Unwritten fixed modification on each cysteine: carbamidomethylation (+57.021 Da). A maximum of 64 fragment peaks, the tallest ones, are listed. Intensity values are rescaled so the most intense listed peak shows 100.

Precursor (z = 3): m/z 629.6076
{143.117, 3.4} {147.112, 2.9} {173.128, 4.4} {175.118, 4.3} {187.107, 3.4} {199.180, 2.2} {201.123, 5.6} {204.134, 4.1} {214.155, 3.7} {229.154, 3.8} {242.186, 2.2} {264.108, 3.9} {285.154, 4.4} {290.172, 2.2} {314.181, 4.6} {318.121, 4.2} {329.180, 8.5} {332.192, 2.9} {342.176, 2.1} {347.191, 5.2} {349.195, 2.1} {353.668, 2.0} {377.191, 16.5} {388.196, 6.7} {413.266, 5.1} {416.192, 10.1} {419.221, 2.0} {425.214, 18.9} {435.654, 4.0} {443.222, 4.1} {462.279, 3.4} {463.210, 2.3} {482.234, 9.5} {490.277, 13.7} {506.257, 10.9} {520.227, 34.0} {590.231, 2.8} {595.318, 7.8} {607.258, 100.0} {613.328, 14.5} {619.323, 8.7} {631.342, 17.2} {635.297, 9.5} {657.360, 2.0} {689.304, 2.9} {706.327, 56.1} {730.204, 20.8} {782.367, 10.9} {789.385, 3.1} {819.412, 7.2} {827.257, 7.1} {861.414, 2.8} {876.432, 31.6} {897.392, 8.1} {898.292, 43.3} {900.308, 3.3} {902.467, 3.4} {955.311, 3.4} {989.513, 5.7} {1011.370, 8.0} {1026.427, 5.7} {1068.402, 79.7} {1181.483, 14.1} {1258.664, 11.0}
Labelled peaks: y1 175.118, y3 463.210, y4 520.227, y5 607.258, y6 706.327, y6++ 353.668, y7 819.412, y8 876.432, y9 989.513, b6 730.204, b7 827.257, b8 898.292, b9 1011.370, b10 1068.402, b11 1181.483, y2-NH3 318.121, y5-NH3 590.231, y6-NH3 689.304, internal-VS 187.107
Match: CDSHDDPALGLVSGQCR (prob. 99%)
Calculated mass: 1885.8047 Da
Mass error: -2.0 ppm
Matched intensity: 60%
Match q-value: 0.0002
Taxon: Homo sapiens
Observed mass: 1885.801 Da
Stretches of unproven order: C1-D6, Q15-C16

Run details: The sample was sourced from Homo sapiens. Digestion was done with trypsin. Spectra were acquired on Q Exactive.